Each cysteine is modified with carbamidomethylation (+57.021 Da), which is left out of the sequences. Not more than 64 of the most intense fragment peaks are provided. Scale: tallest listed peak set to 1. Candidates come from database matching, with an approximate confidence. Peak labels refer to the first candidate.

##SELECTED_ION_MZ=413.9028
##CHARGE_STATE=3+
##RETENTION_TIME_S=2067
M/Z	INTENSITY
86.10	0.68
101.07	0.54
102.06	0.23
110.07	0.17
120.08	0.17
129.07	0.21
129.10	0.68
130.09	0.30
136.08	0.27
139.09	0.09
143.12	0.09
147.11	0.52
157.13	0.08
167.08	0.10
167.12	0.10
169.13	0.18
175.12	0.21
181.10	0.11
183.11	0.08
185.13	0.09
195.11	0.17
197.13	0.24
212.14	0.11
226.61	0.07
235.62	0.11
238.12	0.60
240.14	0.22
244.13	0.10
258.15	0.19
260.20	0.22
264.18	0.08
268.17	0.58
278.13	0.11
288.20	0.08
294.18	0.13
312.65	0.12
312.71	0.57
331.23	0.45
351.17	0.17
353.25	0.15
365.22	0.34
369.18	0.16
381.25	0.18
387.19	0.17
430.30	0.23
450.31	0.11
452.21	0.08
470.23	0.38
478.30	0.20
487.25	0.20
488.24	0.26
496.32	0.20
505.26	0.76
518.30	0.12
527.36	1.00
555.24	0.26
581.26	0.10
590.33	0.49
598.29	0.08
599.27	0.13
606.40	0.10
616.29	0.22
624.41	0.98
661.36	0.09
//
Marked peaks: 86.10 = L/I immonium, 101.07 = Q immonium, 102.06 = E immonium, 129.10 = y1-H2O, 130.09 = y1-NH3, 147.11 = y1, 157.13 = internal AL-CO, 167.12 = internal PP-CO, 169.13 = internal PV-CO, 185.13 = internal AL, 195.11 = internal PP, 197.13 = internal PV, 235.62 = b4-H2O²⁺, 240.14 = b2-H2O, 258.15 = b2, 260.20 = y2, 264.18 = y5²⁺, 268.17 = internal PVA, 294.18 = internal PPV, 312.71 = y6²⁺, 331.23 = y3, 365.22 = internal PPVA, 369.18 = b3-H2O, 381.25 = internal PVAL, 387.19 = b3, 430.30 = y4, 470.23 = b4-H2O, 478.30 = internal PPVAL, 488.24 = b4, 527.36 = y5, 598.29 = b5-H2O, 599.27 = b5-NH3, 616.29 = b5, 624.41 = y6
Possible identities: {"KEETQPPVALK": "very high, 99%"}
Modified residues: none
Chemical formula: C55H94N14O18
Mass error: -0.4 ppm
Share of listed intensity explained: 66%
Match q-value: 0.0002
Source protein: SERPINE1 mRNA-binding protein 1 (SERBP1, Q8NC51)
Protein positions: 92-102
Taxon: Homo sapiens

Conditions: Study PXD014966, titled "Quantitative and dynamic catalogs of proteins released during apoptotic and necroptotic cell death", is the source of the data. Sample organism: Homo sapiens. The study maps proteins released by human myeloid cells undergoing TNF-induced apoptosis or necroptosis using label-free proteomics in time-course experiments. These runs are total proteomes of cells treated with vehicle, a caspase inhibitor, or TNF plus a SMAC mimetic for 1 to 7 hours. Urea denaturation and sonication, DTT reduction, iodoacetamide alkylation, LysC/trypsin overnight digestion, C18 StageTip cleanup; label-free LC-MS/MS on Orbitrap instruments. Sample conditions: time: 7 h; method: label-free. Digestion of the proteins employed trypsin. Dissociation method: HCD.